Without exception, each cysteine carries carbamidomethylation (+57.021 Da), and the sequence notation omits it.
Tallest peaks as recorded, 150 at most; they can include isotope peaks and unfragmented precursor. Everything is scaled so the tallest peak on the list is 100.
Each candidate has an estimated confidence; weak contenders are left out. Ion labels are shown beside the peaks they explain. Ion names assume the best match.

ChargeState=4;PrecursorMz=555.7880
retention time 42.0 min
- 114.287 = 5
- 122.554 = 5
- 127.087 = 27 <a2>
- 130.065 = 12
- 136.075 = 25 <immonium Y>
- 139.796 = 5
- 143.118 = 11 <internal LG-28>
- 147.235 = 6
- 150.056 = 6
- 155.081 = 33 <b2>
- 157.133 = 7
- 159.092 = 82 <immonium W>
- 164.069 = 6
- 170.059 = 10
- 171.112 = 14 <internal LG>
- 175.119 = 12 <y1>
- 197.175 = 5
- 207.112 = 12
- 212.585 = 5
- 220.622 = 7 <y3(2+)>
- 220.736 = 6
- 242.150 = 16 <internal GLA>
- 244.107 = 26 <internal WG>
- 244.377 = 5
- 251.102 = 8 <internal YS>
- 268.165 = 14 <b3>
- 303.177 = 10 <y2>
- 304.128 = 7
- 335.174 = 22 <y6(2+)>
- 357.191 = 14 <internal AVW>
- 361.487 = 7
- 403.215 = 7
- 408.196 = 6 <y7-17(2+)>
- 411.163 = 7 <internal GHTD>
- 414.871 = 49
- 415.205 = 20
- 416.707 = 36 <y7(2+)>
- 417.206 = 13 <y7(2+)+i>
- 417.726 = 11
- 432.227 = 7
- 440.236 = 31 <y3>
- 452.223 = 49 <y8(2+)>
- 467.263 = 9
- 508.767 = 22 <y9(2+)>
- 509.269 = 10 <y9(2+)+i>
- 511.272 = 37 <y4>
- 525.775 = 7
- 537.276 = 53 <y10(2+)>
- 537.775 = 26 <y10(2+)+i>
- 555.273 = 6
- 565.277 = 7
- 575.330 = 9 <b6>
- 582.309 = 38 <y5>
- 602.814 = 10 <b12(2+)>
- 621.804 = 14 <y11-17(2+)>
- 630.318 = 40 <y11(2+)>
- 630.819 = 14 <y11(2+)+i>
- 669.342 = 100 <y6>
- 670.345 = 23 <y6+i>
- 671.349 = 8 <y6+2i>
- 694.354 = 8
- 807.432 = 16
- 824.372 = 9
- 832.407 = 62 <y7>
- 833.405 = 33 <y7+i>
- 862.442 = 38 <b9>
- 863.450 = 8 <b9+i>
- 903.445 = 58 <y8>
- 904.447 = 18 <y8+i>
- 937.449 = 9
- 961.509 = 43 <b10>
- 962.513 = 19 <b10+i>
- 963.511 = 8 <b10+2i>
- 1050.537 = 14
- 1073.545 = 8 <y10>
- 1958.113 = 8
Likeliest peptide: GPLLGHTDAVWGLAYSAAHQR
Probability: 99%
Calculated mass: 2219.1236 Da
Matched intensity: 80%
Bond coverage: 15 of 20
Protein match: Striatin (STRN, O43815)
Protein positions: 563-583
Protein's organism: Homo sapiens
Observed mass: 2219.123 Da
Stretches of unproven order: G1-P2, L4-H6, T7-A9

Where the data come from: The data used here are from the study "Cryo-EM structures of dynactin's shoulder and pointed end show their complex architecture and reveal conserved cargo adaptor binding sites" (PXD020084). Taxon: Homo sapiens. Recorded for this sample: run type: fraction series; material: purified dynactin complex from brain; treatment: BS3 crosslinking; dose: 1.5 mM BS3; time: 2 hours crosslinking at 4 °C; extract: peptide size exclusion crosslink enrichment; fraction: SEC fraction 9. Protease for the digest: trypsin. Data acquired on Orbitrap Fusion Lumos.